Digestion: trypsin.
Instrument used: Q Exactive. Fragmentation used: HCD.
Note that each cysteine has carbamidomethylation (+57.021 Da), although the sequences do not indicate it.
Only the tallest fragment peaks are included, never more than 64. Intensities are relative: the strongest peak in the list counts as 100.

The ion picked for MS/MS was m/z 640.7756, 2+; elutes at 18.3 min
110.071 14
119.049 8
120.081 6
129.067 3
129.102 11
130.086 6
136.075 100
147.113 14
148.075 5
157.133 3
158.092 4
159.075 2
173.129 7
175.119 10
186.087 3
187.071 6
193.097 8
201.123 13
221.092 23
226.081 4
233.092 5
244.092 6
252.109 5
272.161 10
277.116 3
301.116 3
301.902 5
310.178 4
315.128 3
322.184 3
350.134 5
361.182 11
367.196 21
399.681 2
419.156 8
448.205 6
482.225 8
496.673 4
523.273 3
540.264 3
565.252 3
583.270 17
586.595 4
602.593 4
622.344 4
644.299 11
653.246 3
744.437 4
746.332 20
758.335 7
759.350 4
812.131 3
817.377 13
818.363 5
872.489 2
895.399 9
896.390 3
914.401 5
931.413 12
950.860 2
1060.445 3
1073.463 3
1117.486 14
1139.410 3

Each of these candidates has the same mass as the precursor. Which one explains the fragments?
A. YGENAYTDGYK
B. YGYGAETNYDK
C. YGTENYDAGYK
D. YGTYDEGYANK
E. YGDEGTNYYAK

A
Match counts for b and y ions: 12 for A, 4 for B, 6 for C, 4 for D and 4 for E.

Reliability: very high
Fragment annotation:
129.102 y1-H2O
130.086 y1-NH3
136.075 Imm-Y
147.113 y1
158.092 internal NA-CO
159.075 internal GE-CO
186.087 internal NA
187.071 internal GE
193.097 a2
221.092 b2
226.081 internal EN-H2O
244.092 internal EN
301.116 internal GEN
310.178 y2
315.128 internal ENA
350.134 b3
367.196 y3
482.225 y4
565.252 y5-H2O
583.270 y5
746.332 y6
817.377 y7
914.401 y8-NH3
931.413 y8
1060.445 y9
1117.486 y10